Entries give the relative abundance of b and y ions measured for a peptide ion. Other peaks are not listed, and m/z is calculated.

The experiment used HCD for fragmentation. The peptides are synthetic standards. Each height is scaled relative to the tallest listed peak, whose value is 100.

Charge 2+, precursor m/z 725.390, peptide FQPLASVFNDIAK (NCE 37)
BEGIN PEAKS
	147.113 : 19% (y1)
	218.150 : 32% (y2)
	276.134 : 84% (b2)
	331.234 : 24% (y3)
	373.187 : 5% (b3)
	446.261 : 20% (y4)
	560.304 : 37% (y5)
	587.827 : 4% (y11++)
	707.372 : 69% (y6)
	806.441 : 23% (y7)
	893.473 : 58% (y8)
	964.510 : 100% (y9)
	1077.594 : 38% (y10)
	1174.647 : 69% (y11)
END PEAKS

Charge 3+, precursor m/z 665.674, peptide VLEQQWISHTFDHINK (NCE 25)
BEGIN PEAKS
	147.113 : 1% (y1)
	213.160 : 39% (b2)
	261.156 : 6% (y2)
	342.202 : 6% (b3)
	374.240 : 2% (y3)
	437.725 : 1% (y7++)
	470.261 : 2% (b4)
	506.254 : 2% (y8++)
	511.299 : 8% (y4)
	549.770 : 6% (y9++)
	561.291 : 1% (b9++)
	598.320 : 2% (b5)
	606.312 : 8% (y10++)
	611.814 : 1% (b10++)
	626.326 : 2% (y5)
	699.352 : 12% (y11++)
	742.862 : 1% (b12++)
	763.381 : 13% (y12++)
	773.394 : 2% (y6)
	784.399 : 1% (b6)
	811.392 : 1% (b13++)
	827.410 : 22% (y13++)
	867.934 : 1% (b14++)
	891.932 : 100% (y14++)
	897.483 : 1% (b7)
	924.955 : 1% (b15++)
	948.474 : 22% (y15++)
	984.515 : 1% (b8)
	1011.501 : 1% (y8)
	1098.533 : 4% (y9)
	1211.617 : 1% (y10)
	1397.696 : 1% (y11)
	1525.755 : 1% (y12)
END PEAKS

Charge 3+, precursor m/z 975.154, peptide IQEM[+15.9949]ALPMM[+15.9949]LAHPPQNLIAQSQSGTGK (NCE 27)
BEGIN PEAKS
	147.113 : 2% (y1)
	204.134 : 2% (y2)
	225.121 : 5% (y5++)
	242.150 : 18% (b2)
	362.203 : 2% (y4)
	371.193 : 10% (b3)
	449.235 : 3% (y5)
	518.228 : 5% (b4)
	577.294 : 2% (y6)
	589.265 : 11% (b5)
	664.326 : 3% (y7)
	702.349 : 13% (b6)
	763.402 : 13% (y15++)
	792.385 : 2% (y8)
	831.932 : 4% (y16++)
	863.422 : 6% (y9)
	867.450 : 3% (y17++)
	923.992 : 4% (y18++)
	976.506 : 3% (y10)
	997.510 : 2% (y19++)
	1031.020 : 2% (b18++)
	1089.590 : 2% (y11)
	1111.556 : 100% (y21++)
	1168.099 : 14% (y22++)
	1174.084 : 4% (b21++)
	1203.617 : 12% (y23++)
	1203.633 : 12% (y12)
	1277.135 : 9% (y24++)
	1281.629 : 2% (b23++)
	1310.140 : 12% (b24++)
	1341.656 : 26% (y25++)
	1428.744 : 2% (y14)
	1525.797 : 12% (y15)
END PEAKS

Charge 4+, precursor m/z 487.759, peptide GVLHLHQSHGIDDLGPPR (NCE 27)
BEGIN PEAKS
	157.097 : 2% (b2)
	175.119 : 4% (y1)
	185.116 : 6% (y3++)
	213.627 : 5% (y4++)
	272.172 : 13% (y2)
	356.190 : 1% (b10+++)
	369.224 : 23% (y3)
	407.240 : 2% (b4)
	426.246 : 46% (y4)
	432.227 : 2% (b12+++)
	470.569 : 19% (b13+++)
	505.270 : 2% (b9++)
	508.264 : 1% (b14+++)
	520.324 : 2% (b5)
	527.271 : 2% (b15+++)
	533.781 : 6% (b10++)
	539.330 : 3% (y5)
	560.285 : 2% (y15+++)
	590.323 : 4% (b11++)
	591.973 : 1% (b17+++)
	597.980 : 6% (y16+++)
	647.836 : 6% (b12++)
	654.357 : 1% (y6)
	657.383 : 1% (b6)
	705.350 : 100% (b13++)
	714.853 : 1% (y13++)
	761.892 : 3% (b14++)
	769.384 : 3% (y7)
	771.395 : 2% (y14++)
	785.442 : 1% (b7)
	790.402 : 5% (b15++)
	872.474 : 1% (b8)
	1009.533 : 1% (b9)
END PEAKS

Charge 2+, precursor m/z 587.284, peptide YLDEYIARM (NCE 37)
BEGIN PEAKS
	150.058 : 1% (y1)
	277.155 : 13% (b2)
	306.159 : 5% (y2)
	377.197 : 14% (y3)
	392.182 : 8% (b3)
	490.281 : 20% (y4)
	521.224 : 6% (b4)
	653.344 : 33% (y5)
	782.387 : 38% (y6)
	897.413 : 100% (y7)
	1010.498 : 19% (y8)
END PEAKS

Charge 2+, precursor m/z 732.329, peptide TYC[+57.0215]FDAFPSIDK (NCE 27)
BEGIN PEAKS
	147.113 : 6% (y1)
	262.140 : 17% (y2)
	265.118 : 41% (b2)
	375.224 : 6% (y3)
	425.149 : 27% (b3)
	462.256 : 7% (y4)
	559.309 : 100% (y5)
	572.217 : 2% (b4)
	600.274 : 36% (y10++)
	681.805 : 5% (y11++)
	687.244 : 3% (b5)
	706.377 : 32% (y6)
	758.281 : 3% (b6)
	777.414 : 31% (y7)
	892.441 : 60% (y8)
	905.350 : 4% (b7)
	1039.510 : 65% (y9)
	1199.540 : 70% (y10)
	1362.604 : 1% (y11)
END PEAKS

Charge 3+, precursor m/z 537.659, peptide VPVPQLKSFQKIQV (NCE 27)
BEGIN PEAKS
	118.086 : 1% (y1)
	197.128 : 27% (b2)
	246.145 : 4% (y2)
	296.197 : 6% (b3)
	359.229 : 1% (y3)
	381.729 : 1% (y6++)
	393.250 : 1% (b4)
	425.245 : 1% (y7++)
	487.324 : 1% (y4)
	489.293 : 1% (y8++)
	498.797 : 1% (b9++)
	521.308 : 1% (b5)
	545.835 : 1% (y9++)
	562.827 : 1% (b10++)
	609.864 : 1% (y10++)
	615.382 : 1% (y5)
	626.874 : 1% (b11++)
	634.392 : 2% (b6)
	658.390 : 100% (y11++)
	683.416 : 1% (b12++)
	707.924 : 17% (y12++)
	747.446 : 1% (b13++)
	756.451 : 26% (y13++)
	762.451 : 1% (y6)
	849.483 : 3% (y7)
	977.578 : 1% (y8)
	1090.662 : 1% (y9)
	1315.773 : 1% (y11)
END PEAKS

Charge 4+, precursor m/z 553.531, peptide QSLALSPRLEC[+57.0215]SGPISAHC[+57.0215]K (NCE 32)
BEGIN PEAKS
	147.113 : 24% (y1)
	216.098 : 12% (b2)
	301.639 : 10% (y5++)
	307.143 : 28% (y2)
	329.182 : 5% (b3)
	400.219 : 4% (b4)
	406.708 : 52% (y7++)
	435.219 : 20% (y8++)
	444.202 : 28% (y3)
	478.735 : 6% (y9++)
	515.240 : 20% (y4)
	537.929 : 9% (y14+++)
	566.940 : 32% (y15+++)
	602.271 : 100% (y5)
	604.635 : 15% (y16+++)
	628.314 : 21% (y17+++)
	628.327 : 21% (b11++)
	679.813 : 10% (y12++)
	715.356 : 33% (y6)
	806.390 : 37% (y14++)
	812.408 : 33% (y7)
	849.906 : 36% (y15++)
	869.430 : 13% (y8)
	906.448 : 18% (y16++)
	941.967 : 12% (y17++)
	956.462 : 8% (y9)
END PEAKS

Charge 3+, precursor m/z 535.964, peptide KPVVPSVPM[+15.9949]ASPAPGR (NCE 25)
BEGIN PEAKS
	165.100 : 1% (y3++)
	175.119 : 1% (y1)
	226.155 : 1% (b2)
	232.140 : 1% (y2)
	249.145 : 5% (y5++)
	292.661 : 3% (y6++)
	304.692 : 1% (b6++)
	325.223 : 1% (b3)
	328.180 : 1% (y7++)
	329.193 : 3% (y3)
	354.226 : 1% (b7++)
	400.230 : 1% (y4)
	401.697 : 1% (y8++)
	402.753 : 3% (b8++)
	424.292 : 7% (b4)
	450.224 : 100% (y9++)
	476.270 : 6% (b9++)
	497.283 : 38% (y5)
	499.758 : 1% (y10++)
	511.789 : 7% (b10++)
	521.345 : 1% (b5)
	555.305 : 10% (b11++)
	584.315 : 8% (y6)
	591.800 : 3% (y12++)
	603.831 : 1% (b12++)
	608.377 : 3% (b6)
	639.350 : 1% (b13++)
	641.335 : 1% (y13++)
	655.352 : 10% (y7)
	707.445 : 39% (b7)
	802.388 : 2% (y8)
	899.440 : 3% (y9)
	951.533 : 1% (b9)
	1022.570 : 1% (b10)
	1109.602 : 1% (b11)
END PEAKS

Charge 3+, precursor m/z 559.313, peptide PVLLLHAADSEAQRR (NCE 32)
BEGIN PEAKS
	175.119 : 11% (y1)
	197.128 : 39% (b2)
	265.662 : 3% (y4++)
	310.213 : 25% (b3)
	372.742 : 1% (b7++)
	373.699 : 16% (y6++)
	423.297 : 9% (b4)
	431.212 : 1% (y7++)
	465.774 : 1% (b9++)
	466.731 : 4% (y8++)
	502.249 : 16% (y9++)
	530.316 : 3% (y4)
	536.381 : 2% (b5)
	570.779 : 55% (y10++)
	609.330 : 1% (b12++)
	627.321 : 56% (y11++)
	659.358 : 1% (y5)
	673.440 : 1% (b6)
	683.863 : 50% (y12++)
	740.405 : 100% (y13++)
	746.390 : 13% (y6)
	751.410 : 2% (b14++)
	789.939 : 24% (y14++)
	861.417 : 1% (y7)
	930.541 : 2% (b9)
	932.454 : 2% (y8)
	1003.492 : 3% (y9)
END PEAKS

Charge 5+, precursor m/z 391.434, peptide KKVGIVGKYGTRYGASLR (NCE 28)
BEGIN PEAKS
	129.102 : 80% (b2++)
	144.605 : 1% (y2++)
	175.119 : 17% (y1)
	188.121 : 5% (y3++)
	207.147 : 1% (b4++)
	223.640 : 1% (y4++)
	257.197 : 3% (b2)
	263.689 : 2% (b5++)
	270.857 : 1% (b8+++)
	288.203 : 16% (y2)
	325.211 : 1% (b9+++)
	333.682 : 1% (y6++)
	341.734 : 2% (b7++)
	356.266 : 2% (b3)
	375.235 : 23% (y3)
	381.868 : 9% (y10+++)
	405.782 : 2% (b8++)
	411.733 : 3% (y7++)
	413.287 : 3% (b4)
	424.567 : 15% (y11+++)
	443.574 : 64% (y12+++)
	446.272 : 3% (y4)
	462.257 : 14% (y8++)
	476.597 : 92% (y13+++)
	490.767 : 100% (y9++)
	503.294 : 4% (y5)
	503.296 : 4% (b14+++)
	514.291 : 3% (y14+++)
	526.371 : 2% (b5)
	526.975 : 1% (b15+++)
	533.298 : 8% (y15+++)
	555.986 : 1% (b16+++)
	566.321 : 1% (y16+++)
	572.299 : 83% (y10++)
	625.440 : 1% (b6)
	636.346 : 6% (y11++)
	664.857 : 30% (y12++)
	666.357 : 3% (y6)
	682.461 : 2% (b7)
	714.391 : 4% (y13++)
	725.930 : 1% (b13++)
END PEAKS

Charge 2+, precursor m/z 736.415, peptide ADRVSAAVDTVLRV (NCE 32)
BEGIN PEAKS
	187.071 : 4% (b2)
	274.187 : 2% (y2)
	343.172 : 19% (b3)
	387.271 : 3% (y3)
	442.241 : 1% (b4)
	443.225 : 3% (b9++)
	486.340 : 2% (y4)
	493.749 : 9% (b10++)
	587.388 : 64% (y5)
	600.310 : 2% (b6)
	643.383 : 100% (y12++)
	671.347 : 4% (b7)
	677.875 : 25% (b13++)
	700.896 : 3% (y13++)
	702.414 : 9% (y6)
	770.416 : 7% (b8)
	801.483 : 7% (y7)
	872.520 : 11% (y8)
	885.442 : 57% (b9)
	943.557 : 7% (y9)
	986.490 : 9% (b10)
	1030.589 : 24% (y10)
	1085.559 : 12% (b11)
	1129.658 : 18% (y11)
	1198.643 : 6% (b12)
END PEAKS

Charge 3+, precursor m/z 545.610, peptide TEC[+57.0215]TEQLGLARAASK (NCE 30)
BEGIN PEAKS
	147.113 : 11% (y1)
	231.098 : 30% (b2)
	234.145 : 5% (y2)
	387.235 : 4% (y8++)
	391.128 : 5% (b3)
	443.777 : 7% (y9++)
	507.806 : 8% (y10++)
	572.328 : 11% (y11++)
	603.357 : 3% (y6)
	622.852 : 33% (y12++)
	702.867 : 100% (y13++)
	767.388 : 14% (y14++)
	773.463 : 13% (y8)
	886.547 : 4% (y9)
END PEAKS

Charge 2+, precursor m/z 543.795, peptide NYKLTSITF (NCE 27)
BEGIN PEAKS
	166.086 : 78% (y1)
	267.134 : 100% (y2)
	278.114 : 7% (b2)
	354.190 : 2% (b6++)
	380.218 : 1% (y3)
	406.208 : 2% (b3)
	410.732 : 1% (b7++)
	461.256 : 17% (b8++)
	467.250 : 1% (y4)
	519.293 : 7% (b4)
	568.298 : 1% (y5)
	620.340 : 10% (b5)
	681.382 : 1% (y6)
	707.372 : 23% (b6)
	809.477 : 16% (y7)
	820.456 : 46% (b7)
	921.504 : 16% (b8)
	972.540 : 1% (y8)
END PEAKS